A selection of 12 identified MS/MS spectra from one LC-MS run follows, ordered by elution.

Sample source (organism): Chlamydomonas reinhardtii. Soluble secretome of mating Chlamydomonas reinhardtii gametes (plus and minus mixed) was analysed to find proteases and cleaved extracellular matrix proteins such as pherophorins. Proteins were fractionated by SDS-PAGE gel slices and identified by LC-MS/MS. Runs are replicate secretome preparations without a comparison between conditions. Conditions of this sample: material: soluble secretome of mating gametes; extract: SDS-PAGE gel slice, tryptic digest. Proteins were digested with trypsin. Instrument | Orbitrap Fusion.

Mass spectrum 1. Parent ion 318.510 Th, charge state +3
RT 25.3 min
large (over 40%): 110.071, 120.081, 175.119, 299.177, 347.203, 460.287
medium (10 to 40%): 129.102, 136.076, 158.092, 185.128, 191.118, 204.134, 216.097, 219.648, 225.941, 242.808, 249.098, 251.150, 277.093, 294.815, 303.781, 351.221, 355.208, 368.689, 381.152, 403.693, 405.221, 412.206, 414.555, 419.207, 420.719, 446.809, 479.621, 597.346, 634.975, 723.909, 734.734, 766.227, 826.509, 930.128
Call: LNEHLATR (prob. 99%)
Matched intensity: 47%
Backbone bonds with an ion: 5 of 7
Annotation: {"y4+": 460.287, "y3+": 347.203, "y1+": 175.119, "immonium H": 110.071, "y5++": 299.177, "y5+": 597.346, "y7++": 420.719, "y1-NH3+": 158.092, "y7-NH3++": 412.206, "int HL": 251.150, "int NEH": 381.152, "int LA": 185.128}

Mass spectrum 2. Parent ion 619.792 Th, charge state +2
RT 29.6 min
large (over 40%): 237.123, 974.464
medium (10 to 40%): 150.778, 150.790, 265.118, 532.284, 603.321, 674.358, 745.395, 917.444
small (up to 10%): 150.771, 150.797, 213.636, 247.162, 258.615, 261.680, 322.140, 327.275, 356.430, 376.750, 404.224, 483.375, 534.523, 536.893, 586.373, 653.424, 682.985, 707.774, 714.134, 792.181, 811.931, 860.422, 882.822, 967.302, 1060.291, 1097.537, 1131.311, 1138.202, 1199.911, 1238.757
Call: TYGGDAAAQAASR (prob. 99%)
Matched intensity: 56%
Backbone bonds with an ion: 8 of 12
Annotation: {"a2+": 237.123, "y11+": 974.464, "y7+": 674.358, "y8+": 745.395, "y6+": 603.321, "y5+": 532.284, "y10+": 917.444, "b2+": 265.118, "y9+": 860.422, "y4+": 404.224, "b3+": 322.140}

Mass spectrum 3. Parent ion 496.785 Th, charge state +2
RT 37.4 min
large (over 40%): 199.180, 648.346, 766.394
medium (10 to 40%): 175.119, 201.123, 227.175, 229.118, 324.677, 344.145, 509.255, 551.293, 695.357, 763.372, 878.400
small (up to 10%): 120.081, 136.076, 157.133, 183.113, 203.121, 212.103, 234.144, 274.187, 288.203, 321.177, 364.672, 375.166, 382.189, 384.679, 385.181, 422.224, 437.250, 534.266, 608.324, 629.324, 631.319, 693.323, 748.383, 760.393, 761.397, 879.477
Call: LIASVSTSSK (prob. 99%)
Matched intensity: 45%
Backbone bonds with an ion: 8 of 9
Annotation: {"y8+": 766.394, "a2+": 199.180, "b2+": 227.175, "y7+": 695.357, "y5+": 509.255, "y8-H2O+": 748.383, "y6+": 608.324, "y3+": 321.177, "y9+": 879.477, "y4+": 422.224, "y2+": 234.144}
Likely interfering peptide: IDDPNYVR [z=2] - y1+ 175.119, b2+ 229.118, y2+ 274.187, b3+ 344.145, y3+ 437.250, y4+ 551.293, y5+ 648.346, y6+ 763.372, y7+ 878.400

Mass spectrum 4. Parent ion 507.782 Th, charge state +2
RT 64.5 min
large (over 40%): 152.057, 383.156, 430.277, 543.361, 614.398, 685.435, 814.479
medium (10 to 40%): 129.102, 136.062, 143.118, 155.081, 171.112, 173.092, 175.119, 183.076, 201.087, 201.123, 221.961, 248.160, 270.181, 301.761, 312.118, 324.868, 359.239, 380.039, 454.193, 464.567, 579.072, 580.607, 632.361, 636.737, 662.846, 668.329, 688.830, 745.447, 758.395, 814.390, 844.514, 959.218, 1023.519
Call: EAEAALAALR (prob. 99%)
Matched intensity: 50%
Backbone bonds with an ion: 7 of 9
Annotation: {"y5+": 543.361, "y6+": 614.398, "y4+": 430.277, "y7+": 685.435, "b4-H2O+": 383.156, "y8+": 814.479, "y3+": 359.239, "b3-H2O+": 312.118, "y1+": 175.119, "b2-H2O+": 183.076, "b2+": 201.087, "a2+": 173.092, "b5-H2O+": 454.193}
Likely interfering peptide: VAVIVDAVTK [z=2] - b2+ 171.112, y2+ 248.160, b3+ 270.181, y6+ 632.361, y7+ 745.447, y8+ 844.514

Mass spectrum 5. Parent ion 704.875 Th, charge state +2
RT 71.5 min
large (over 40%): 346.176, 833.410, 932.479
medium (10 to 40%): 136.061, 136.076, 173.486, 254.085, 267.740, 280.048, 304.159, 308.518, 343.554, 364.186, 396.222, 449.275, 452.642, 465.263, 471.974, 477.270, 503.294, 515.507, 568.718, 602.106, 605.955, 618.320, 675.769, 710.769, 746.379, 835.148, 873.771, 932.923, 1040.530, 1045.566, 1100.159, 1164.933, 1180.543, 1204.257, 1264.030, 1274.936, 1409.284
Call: LSYLVSQDNTLR (prob. 99%)
Matched intensity: 50%
Backbone bonds with an ion: 6 of 11
Annotation: {"y7+": 833.410, "y8+": 932.479, "b3-H2O+": 346.176, "immonium Y": 136.076, "y4+": 503.294, "b3+": 364.186, "y9+": 1045.566, "b4+": 477.270, "y6+": 746.379, "y5+": 618.320, "a4+": 449.275}

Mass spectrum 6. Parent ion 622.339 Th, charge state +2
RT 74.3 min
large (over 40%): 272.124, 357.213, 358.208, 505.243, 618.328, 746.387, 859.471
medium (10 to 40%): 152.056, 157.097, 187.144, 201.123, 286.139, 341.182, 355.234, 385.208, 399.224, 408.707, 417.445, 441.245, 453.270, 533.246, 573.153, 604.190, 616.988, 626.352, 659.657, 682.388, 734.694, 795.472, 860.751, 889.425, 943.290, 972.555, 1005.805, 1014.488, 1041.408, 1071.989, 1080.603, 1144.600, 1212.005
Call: VGDLLQIM[+15.9949]PNK (prob. 99%)
Matched intensity: 70%
Backbone bonds with an ion: 8 of 10
Annotation: {"y3+": 358.208, "b3+": 272.124, "y6+": 746.387, "y7+": 859.471, "y4+": 505.243, "y5+": 618.328, "a4+": 357.213, "y10+": 1144.600, "int GDLL": 399.224, "y4-CH4SO+": 441.245, "int GDL": 286.139, "int LLQ": 355.234, "b4+": 385.208, "y8+": 972.555, "y7-CH4SO+": 795.472, "y6-CH4SO+": 682.388, "y3-NH3+": 341.182, "b6+": 626.352, "b2+": 157.097, "y10-CH4SO+": 1080.603}

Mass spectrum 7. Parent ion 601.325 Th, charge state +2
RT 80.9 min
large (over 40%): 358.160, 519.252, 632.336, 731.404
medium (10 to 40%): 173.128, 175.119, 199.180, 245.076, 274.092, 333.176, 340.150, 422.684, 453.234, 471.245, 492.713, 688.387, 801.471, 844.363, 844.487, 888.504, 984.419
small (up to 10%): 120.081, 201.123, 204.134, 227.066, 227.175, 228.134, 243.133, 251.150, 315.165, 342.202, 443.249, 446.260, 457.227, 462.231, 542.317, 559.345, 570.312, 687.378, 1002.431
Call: EDLLVIGTADR (prob. 99%)
Matched intensity: 66%
Backbone bonds with an ion: 7 of 10
Annotation: {"y6+": 632.336, "y5+": 519.252, "y7+": 731.404, "b3+": 358.160, "b2+": 245.076, "y8+": 844.487, "b4+": 471.245, "y1+": 175.119, "int LL-CO": 199.180, "b4-H2O+": 453.234, "b3-H2O+": 340.150, "y4+": 462.231, "b2-H2O+": 227.066, "int LL": 227.175, "b5+": 570.312, "int DLL": 342.202, "a5+": 542.317, "a4+": 443.249}

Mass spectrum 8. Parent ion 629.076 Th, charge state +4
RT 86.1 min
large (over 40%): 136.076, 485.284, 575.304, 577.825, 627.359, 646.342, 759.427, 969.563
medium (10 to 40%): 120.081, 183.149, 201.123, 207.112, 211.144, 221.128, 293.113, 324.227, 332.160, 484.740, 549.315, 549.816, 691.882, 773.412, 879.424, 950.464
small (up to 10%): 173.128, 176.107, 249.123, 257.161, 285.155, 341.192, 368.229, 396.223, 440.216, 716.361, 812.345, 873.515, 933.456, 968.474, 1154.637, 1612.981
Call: FTTVSPTYAYEVGGAPIIAPHGHK (prob. 90%)
Matched intensity: 88%
Backbone bonds with an ion: 11 of 23
Annotation: {"immonium Y": 136.076, "y9++": 485.284, "y9+": 969.563, "y6+": 646.342, "y5+": 575.304, "y12++": 577.825, "y7+": 759.427, "y13++": 627.359, "int PI-CO": 183.149, "int YE": 293.113, "a2+": 221.128, "b3-H2O+": 332.160, "y15++": 773.412, "y14++": 691.882, "y11++ isotope": 549.816, "y11++": 549.315, "int PI": 211.144, "b9-H2O+": 950.464, "immonium F": 120.081, "int TV": 201.123, "b8-H2O+": 879.424, "int PII": 324.227, "y12+": 1154.637, "b9+": 968.474, "int VGGA": 285.155, "b7-H2O+": 716.361, "int TV-CO": 173.128, "b2+": 249.123, "y3+": 341.192}

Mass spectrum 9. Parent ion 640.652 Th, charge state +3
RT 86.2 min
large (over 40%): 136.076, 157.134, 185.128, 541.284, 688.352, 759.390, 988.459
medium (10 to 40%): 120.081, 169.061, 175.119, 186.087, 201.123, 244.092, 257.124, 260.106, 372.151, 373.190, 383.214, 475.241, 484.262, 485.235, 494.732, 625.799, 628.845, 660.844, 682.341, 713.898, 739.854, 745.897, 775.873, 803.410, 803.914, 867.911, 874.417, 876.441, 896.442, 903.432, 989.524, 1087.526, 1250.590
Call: AGDADGIM[+15.9949]ALLTDKEVER (prob. 90%)
Matched intensity: 18%
Backbone bonds with an ion: 8 of 17
Annotation: {"b3+": 244.092, "y1+": 175.119, "y14++ isotope": 803.914, "y13++": 745.897, "y8+": 989.524, "y14++": 803.410, "y11++": 660.844, "y16++": 896.442, "y13-CH4SO++": 713.898, "y11-CH4SO++": 628.845, "y7+": 876.441}
Likely interfering peptide: LAANADLYVNDAFGTAHR [z=3] - b2+ 185.128, y3+ 383.214, y4+ 484.262, y5+ 541.284, y6+ 688.352, y7+ 759.390, y8+ 874.417, y9+ 988.459, y10+ 1087.526, y11+ 1250.590

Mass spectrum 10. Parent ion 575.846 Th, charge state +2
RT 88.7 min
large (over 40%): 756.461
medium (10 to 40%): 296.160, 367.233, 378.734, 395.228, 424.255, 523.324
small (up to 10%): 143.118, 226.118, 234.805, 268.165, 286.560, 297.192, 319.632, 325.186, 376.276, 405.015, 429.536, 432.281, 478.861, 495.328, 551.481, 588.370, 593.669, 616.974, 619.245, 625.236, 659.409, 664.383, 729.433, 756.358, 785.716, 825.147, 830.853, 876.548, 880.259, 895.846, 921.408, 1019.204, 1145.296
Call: [-17.0265]-QLAVPAGVVVSK (prob. 90%)
Matched intensity: 66%
Backbone bonds with an ion: 5 of 11
Annotation: {"y8+": 756.461, "y8++": 378.734, "b3+": 296.160, "a4+": 367.233, "int PAGVVV": 523.324, "b4+": 395.228, "int PAGVV": 424.255, "int VPAG": 325.186, "y6+": 588.370, "y4+": 432.281, "y7+": 659.409, "a3+": 268.165, "int PAG": 226.118}

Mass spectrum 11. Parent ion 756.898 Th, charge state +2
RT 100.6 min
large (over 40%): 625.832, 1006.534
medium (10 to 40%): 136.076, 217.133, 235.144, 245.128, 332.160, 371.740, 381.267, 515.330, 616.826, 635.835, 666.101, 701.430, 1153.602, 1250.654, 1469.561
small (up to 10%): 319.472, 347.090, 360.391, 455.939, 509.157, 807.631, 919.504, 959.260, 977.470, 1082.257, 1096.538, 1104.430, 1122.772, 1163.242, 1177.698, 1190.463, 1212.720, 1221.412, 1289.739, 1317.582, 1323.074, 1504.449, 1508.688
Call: YVPFSSMSVQIVR (prob. 99%)
Matched intensity: 52%
Backbone bonds with an ion: 6 of 12
Annotation: {"y11++": 625.832, "y9+": 1006.534, "y11+": 1250.654, "a2+": 235.144, "y6+": 701.430, "y10+": 1153.602, "b2-H2O+": 245.128, "y4+": 515.330, "immonium Y": 136.076, "y11-H2O++": 616.826, "int PFS": 332.160, "y8+": 919.504}

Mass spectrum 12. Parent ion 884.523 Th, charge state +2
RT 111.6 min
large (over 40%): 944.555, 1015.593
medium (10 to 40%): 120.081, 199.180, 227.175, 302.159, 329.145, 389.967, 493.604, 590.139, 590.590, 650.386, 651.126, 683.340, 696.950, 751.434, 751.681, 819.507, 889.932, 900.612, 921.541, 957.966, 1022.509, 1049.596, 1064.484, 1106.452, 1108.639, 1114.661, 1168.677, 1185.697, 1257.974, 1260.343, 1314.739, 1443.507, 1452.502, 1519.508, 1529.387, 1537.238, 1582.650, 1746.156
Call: LLVQEAVAPAFLQQLK (prob. 90%)
Matched intensity: 44%
Backbone bonds with an ion: 7 of 15
Annotation: {"y8+": 944.555, "y9+": 1015.593, "b9+": 921.541, "b2+": 227.175, "y12+": 1314.739, "y11+": 1185.697, "y10+": 1114.661, "immonium F": 120.081, "a2+": 199.180, "int QEA": 329.145, "y11-NH3+": 1168.677}